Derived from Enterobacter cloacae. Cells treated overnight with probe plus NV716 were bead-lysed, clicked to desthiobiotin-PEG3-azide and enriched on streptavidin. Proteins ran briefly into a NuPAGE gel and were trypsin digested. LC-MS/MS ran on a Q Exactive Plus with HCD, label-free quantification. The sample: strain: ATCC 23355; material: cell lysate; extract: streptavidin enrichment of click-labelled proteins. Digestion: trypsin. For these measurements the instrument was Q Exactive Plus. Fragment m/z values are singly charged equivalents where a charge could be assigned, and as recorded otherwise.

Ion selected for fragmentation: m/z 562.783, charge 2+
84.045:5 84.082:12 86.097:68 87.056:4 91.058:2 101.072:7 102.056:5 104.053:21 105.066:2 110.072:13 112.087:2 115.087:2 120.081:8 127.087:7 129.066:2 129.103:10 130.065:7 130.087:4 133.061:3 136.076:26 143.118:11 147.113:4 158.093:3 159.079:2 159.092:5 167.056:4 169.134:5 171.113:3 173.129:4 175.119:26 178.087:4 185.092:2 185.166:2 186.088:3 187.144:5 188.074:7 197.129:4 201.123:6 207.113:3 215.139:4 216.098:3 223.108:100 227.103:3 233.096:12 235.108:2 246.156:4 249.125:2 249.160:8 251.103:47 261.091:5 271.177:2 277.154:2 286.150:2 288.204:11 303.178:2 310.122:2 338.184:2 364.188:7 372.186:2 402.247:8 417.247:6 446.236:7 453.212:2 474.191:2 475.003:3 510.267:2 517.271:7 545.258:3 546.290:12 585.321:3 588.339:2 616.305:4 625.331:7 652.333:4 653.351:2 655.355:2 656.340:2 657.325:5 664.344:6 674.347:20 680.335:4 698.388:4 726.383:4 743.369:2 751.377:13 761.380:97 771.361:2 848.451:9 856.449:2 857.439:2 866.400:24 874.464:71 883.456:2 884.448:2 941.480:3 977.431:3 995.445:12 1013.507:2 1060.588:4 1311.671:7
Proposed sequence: SYLSQEEIR (0.50); SYISQEEIR (0.50)
Mass alone cannot separate the I and L versions.
Ion assignments for the leading candidate: 84.05 immonium E-H2O | 86.10 immonium L/I | 101.07 immonium Q | 102.06 immonium E | 112.09 immonium R-NH3 | 136.08 immonium Y | 158.09 y1-NH3 | 173.13 int(LS-CO) | 175.12 y1 | 201.12 int(LS) | 216.10 int(SQ) | 223.11 a2 | 249.16 int(YL-CO) | 251.10 b2 | 271.18 y2-NH3 | 277.15 int(YL) | 288.20 y2 | 364.19 b3 | 372.19 y6-H2O++ | 417.25 y3 | 510.27 y8-H2O++ | 546.29 y4 | 656.34 y5-H2O | 657.33 y5-NH3 | 674.35 y5 | 743.37 y6-H2O | 761.38 y6 | 856.45 y7-H2O | 857.44 y7-NH3 | 874.46 y7